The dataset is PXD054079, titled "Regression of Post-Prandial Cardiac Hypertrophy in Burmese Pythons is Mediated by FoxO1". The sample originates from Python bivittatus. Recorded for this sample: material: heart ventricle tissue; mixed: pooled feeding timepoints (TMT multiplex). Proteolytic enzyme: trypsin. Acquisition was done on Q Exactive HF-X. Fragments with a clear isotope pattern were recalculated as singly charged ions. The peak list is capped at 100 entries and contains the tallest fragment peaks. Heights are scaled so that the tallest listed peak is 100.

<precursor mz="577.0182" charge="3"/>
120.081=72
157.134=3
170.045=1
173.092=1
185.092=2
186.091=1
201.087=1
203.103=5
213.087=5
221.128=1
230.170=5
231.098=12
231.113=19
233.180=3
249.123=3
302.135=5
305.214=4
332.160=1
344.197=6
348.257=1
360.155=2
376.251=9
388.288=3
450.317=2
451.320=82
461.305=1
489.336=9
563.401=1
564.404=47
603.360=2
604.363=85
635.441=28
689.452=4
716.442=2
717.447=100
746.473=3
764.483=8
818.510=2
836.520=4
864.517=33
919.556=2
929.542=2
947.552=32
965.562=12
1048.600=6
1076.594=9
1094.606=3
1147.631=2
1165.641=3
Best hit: (+304.21)-AIDLFTEAIK(+304.21) (uncertain) / (+304.21)-ALDLFTEAIK(+304.21) (uncertain)
Matched peaks, taking the likeliest candidate: 120.081 -> imm F; 173.092 -> int. EA-28; 201.087 -> int. EA; 203.103 -> int. TE-28; 213.087 -> int. TE-18; 221.128 -> int. FT-28; 231.098 -> int. TE; 231.113 -> int. FT-18; 249.123 -> int. FT; 302.135 -> int. TEA; 305.214 -> whole tag; 348.257 -> a(1); 376.251 -> b(1); 451.320 -> y(1); 489.336 -> b(2); 564.404 -> y(2); 604.363 -> b(3); 635.441 -> y(3); 689.452 -> a(4); 717.447 -> b(4); 746.473 -> y(4)-18; 764.483 -> y(4); 836.520 -> a(5); 864.517 -> b(5); 947.552 -> b(6)-18; 965.562 -> b(6); 1076.594 -> b(7)-18; 1094.606 -> b(7); 1147.631 -> b(8)-18; 1165.641 -> b(8)